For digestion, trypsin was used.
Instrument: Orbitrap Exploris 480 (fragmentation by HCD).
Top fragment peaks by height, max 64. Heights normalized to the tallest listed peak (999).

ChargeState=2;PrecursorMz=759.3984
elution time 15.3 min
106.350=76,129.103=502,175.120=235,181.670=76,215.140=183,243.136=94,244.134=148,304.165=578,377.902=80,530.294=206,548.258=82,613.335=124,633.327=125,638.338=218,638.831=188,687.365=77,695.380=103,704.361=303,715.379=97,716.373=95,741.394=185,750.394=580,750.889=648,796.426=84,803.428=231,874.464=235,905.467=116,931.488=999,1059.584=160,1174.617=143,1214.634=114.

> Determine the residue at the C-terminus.
That is arginine (R).

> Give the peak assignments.
ion	m/z
y1	175.120
y2	304.165
y5	633.327
y6	704.361
y7	803.428
y8	874.464
y9	931.488
y10	1059.584
y10^2	530.294
y11	1174.617
y12^2	638.338
b2	243.136
b7	715.379
b12	1214.634
b8-H2O	796.426
a2	215.140
parent-H2O^2	750.394
parent-NH3^2	750.889

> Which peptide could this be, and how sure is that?
ELTDKGAVALTDER (99%)

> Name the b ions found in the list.
b2, b7 and b12.

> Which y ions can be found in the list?
y1, y2, y5, y6, y7, y8, y9, y10, y11 and y12.

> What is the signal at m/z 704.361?
The annotation at m/z 704.361 is y6, which stands for the last 6 residues (ALTDER), charge 1+.